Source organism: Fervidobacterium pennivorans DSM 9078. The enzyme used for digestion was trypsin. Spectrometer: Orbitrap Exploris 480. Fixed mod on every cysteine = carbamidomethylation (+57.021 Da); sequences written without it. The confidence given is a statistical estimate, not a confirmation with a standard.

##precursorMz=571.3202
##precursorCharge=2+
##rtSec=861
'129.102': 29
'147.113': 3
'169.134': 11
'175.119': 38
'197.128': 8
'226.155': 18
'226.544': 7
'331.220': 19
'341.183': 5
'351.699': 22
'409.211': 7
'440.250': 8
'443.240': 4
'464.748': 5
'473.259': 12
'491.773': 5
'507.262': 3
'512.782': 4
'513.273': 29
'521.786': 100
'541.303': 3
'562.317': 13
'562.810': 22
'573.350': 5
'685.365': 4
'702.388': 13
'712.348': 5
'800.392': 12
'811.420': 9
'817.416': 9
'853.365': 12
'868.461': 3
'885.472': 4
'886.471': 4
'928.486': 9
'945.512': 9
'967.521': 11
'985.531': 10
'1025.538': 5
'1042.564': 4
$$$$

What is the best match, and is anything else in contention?
1. VPKDEIERR (secure)

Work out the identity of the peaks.
y1 (175.119); y2 (331.220); y4 (573.350); y5 (702.388); y5++ (351.699); y6 (817.416); y6++ (409.211); y7 (945.512); y7++ (473.259); y8 (1042.564); y8++ (521.786); b2 (197.128); b4 (440.250); b7 (811.420); b8 (967.521); y3-NH3 (443.240); y5-NH3 (685.365); y6-NH3 (800.392); y7-NH3 (928.486); y7-NH3++ (464.748); y8-NH3 (1025.538); y8-H2O++ (512.782); y8-NH3++ (513.273); a2 (169.134); prec-H2O++ (562.317); prec-NH3++ (562.810); int PK (226.155); int PKD (341.183); int PKDEIE (712.348)

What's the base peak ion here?
Ion y8++ is the peak at m/z 521.786: the last 8 residues (PKDEIERR), charge 2+.

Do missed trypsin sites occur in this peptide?
n = 2; after K3 and R8.

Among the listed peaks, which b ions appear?
b2, b4, b7 and b8.